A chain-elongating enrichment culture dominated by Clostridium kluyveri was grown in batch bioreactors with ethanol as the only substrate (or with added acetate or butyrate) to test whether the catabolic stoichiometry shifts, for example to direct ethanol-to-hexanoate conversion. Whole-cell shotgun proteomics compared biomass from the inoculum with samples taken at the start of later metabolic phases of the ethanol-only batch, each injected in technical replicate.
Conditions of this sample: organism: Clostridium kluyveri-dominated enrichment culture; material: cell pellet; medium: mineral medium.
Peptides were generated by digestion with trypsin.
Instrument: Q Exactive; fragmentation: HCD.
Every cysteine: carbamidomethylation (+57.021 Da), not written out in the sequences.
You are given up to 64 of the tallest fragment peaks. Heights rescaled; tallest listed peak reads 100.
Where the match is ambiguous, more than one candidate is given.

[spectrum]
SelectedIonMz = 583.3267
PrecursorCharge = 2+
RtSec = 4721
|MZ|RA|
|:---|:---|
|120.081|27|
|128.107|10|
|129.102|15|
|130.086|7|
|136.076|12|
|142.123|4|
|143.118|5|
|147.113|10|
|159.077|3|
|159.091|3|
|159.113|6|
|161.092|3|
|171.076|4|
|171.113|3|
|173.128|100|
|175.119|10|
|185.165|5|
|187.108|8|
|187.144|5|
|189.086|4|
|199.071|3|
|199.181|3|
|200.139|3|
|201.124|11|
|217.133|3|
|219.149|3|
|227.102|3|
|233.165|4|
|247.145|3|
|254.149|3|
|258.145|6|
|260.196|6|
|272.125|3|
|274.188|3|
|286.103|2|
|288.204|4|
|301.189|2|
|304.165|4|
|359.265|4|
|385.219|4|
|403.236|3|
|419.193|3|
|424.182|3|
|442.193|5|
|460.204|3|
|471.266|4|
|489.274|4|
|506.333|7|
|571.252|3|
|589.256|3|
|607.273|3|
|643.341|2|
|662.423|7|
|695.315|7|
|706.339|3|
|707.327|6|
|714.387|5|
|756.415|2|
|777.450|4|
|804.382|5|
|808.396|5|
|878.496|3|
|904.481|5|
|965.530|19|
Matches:
1. SISTDGVFVLK: 0.99
Mass error: -0.2 ppm | Intensity explained: 58% | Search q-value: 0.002 | Observed mass: 1164.639 Da
Annotation: 147.113 -> y1 | 260.196 -> y2 | 359.265 -> y3 | 506.333 -> y4 | 662.423 -> y6 | 777.450 -> y7 | 878.496 -> y8 | 965.530 -> y9 | 201.124 -> b2 | 129.102 -> y1-H2O | 130.086 -> y1-NH3 | 173.128 -> a2 | 161.092 -> internal-ST-CO | 171.076 -> internal-ST-H2O | 189.086 -> internal-ST | 219.149 -> internal-VF-CO | 247.145 -> internal-VF | 272.125 -> internal-DGV | 304.165 -> internal-GVF | 403.236 -> internal-GVFV | 419.193 -> internal-DGVF | 120.081 -> Imm-F